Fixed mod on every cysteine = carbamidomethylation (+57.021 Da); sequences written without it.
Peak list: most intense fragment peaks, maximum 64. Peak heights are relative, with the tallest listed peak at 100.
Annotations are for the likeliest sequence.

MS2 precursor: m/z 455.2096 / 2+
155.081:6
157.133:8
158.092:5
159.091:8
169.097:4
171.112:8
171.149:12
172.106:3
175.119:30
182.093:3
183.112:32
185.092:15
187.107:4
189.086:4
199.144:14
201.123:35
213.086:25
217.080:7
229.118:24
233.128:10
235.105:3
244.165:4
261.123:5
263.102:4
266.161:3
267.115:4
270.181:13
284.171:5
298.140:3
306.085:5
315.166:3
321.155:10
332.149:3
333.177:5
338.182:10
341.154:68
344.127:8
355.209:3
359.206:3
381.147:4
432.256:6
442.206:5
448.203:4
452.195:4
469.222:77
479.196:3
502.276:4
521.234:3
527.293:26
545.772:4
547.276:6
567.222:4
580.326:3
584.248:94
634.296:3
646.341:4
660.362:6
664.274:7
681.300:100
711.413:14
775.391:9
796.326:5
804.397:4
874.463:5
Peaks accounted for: 175.119 is y1 +R, 338.182 is y2 +Y, 469.222 is y3 +M, 584.248 is y4 +D, 681.300 is y5 +P, 341.154 is y5++, 796.326 is y6 +D, 229.118 is b2 +LD, 158.092 is y1-NH3, 321.155 is y2-NH3, 452.195 is y3-NH3, 567.222 is y4-NH3, 664.274 is y5-NH3, 332.149 is y5-H2O++, 201.123 is a2, 185.092 is int. DP-CO, 213.086 is int. DP, 344.127 is int. PDM
Sequences that fit: {"LDPDMYR": "very high, 99%"}
Modifications: none | Chemical formula: C39H60N10O13S | Intensity explained: 64% | Cleavages seen: 6 of 6 | Protein's organism: Ruegeria pomeroyi
Probable co-eluting peptide: VVALPAPSR/2 at m/z 455.28, with 199.144 is b2, 270.181 is b3, 359.206 is y3, 527.293 is y5, 711.413 is y7

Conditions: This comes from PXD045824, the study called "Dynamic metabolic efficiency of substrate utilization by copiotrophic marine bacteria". Species in the dataset: Alteromonas macleodii and Ruegeria pomeroyi DSS-3. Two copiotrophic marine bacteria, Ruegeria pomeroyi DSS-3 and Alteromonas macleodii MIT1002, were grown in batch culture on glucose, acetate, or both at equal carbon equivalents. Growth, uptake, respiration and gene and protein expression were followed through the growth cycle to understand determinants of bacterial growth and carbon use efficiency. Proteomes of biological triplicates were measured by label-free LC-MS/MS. Sample details: strain: DSS-3; material: cells; medium: acetate. Digest: trypsin. Mass spectrometer used: Orbitrap Fusion.